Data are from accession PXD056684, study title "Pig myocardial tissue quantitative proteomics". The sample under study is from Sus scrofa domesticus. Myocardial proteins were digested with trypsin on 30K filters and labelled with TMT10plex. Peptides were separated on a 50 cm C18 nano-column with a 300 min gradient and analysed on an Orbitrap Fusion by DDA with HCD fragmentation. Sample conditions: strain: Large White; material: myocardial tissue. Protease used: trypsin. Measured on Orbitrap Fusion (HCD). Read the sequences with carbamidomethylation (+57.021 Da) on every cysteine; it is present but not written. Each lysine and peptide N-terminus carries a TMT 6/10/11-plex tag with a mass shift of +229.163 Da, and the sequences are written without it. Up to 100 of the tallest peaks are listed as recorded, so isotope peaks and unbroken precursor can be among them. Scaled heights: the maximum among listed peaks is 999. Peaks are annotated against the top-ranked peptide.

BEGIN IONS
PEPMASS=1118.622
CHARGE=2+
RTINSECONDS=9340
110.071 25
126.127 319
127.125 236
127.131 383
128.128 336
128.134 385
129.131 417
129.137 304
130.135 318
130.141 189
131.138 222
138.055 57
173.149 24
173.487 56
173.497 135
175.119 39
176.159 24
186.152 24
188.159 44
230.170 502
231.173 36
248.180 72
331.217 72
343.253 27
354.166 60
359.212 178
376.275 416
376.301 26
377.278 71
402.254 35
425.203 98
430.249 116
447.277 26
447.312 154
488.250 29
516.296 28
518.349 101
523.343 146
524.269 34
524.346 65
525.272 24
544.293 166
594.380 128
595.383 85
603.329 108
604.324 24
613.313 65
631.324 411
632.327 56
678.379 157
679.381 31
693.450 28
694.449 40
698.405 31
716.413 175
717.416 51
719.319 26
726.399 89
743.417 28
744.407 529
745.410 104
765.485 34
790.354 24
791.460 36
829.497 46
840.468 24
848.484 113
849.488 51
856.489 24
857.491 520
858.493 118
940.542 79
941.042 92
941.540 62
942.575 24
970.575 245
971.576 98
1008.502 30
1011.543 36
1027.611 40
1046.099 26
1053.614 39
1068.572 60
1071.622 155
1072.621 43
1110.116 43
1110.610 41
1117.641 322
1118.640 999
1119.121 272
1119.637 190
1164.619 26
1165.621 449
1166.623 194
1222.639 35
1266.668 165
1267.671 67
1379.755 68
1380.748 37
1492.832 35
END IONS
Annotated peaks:
* 376.28 = y1 +K
* 447.31 = y2 +A
* 518.35 = y3 +A
* 678.38 = y4 +C
* 791.46 = y5 +L
* 848.48 = y6 +G
* 1011.54 = y7 +Y
* 1068.57 = y8 +G
* 1165.62 = y9 +P
* 1266.67 = y10 +T
* 1379.76 = y11 +I
* 1492.83 = y12 +I
* 359.21 = b1 +E
* 430.25 = b2 +A
* 544.29 = b3 +N
* 631.32 = b4 +S
* 744.41 = b5 +I
* 857.49 = b6 +I
* 970.58 = b7 +I
* 1071.62 = b8 +T
* 613.31 = b4-H2O
* 726.40 = b5-H2O
* 840.47 = b6-NH3
* 1053.61 = b8-H2O
* 331.22 = a1
* 402.25 = a2
* 516.30 = a3
* 603.33 = a4
* 716.41 = a5
* 829.50 = a6
* 942.58 = a7
* 1110.12 = parent-NH3^2
* 488.25 = internal PGYGL
* 230.17 = cleaved tag
* 126.13 = tag reporter
* 127.13 = tag reporter
* 127.13 = tag reporter
* 128.13 = tag reporter
* 128.13 = tag reporter
* 129.13 = tag reporter
* 129.14 = tag reporter
* 130.14 = tag reporter
* 130.14 = tag reporter
* 131.14 = tag reporter
* 231.17 = cleaved tag M+1
* 377.28 = y1 M+1
* 632.33 = b4 M+1
* 679.38 = y4 M+1
* 717.42 = a5 M+1
* 745.41 = b5 M+1
* 849.49 = y6 M+1
* 858.49 = b6 M+1
* 971.58 = b7 M+1
* 1072.62 = b8 M+1
* 1110.61 = parent-NH3^2 M+1
* 1166.62 = y9 M+1
* 1267.67 = y10 M+1
* 1380.75 = y11 M+1
Call: EANSIIITPGYGLCAAK (99%)
Modifications: only the fixed ones | Backbone bonds with an ion: 16 of 16 | Order not fixed by the main ion series: none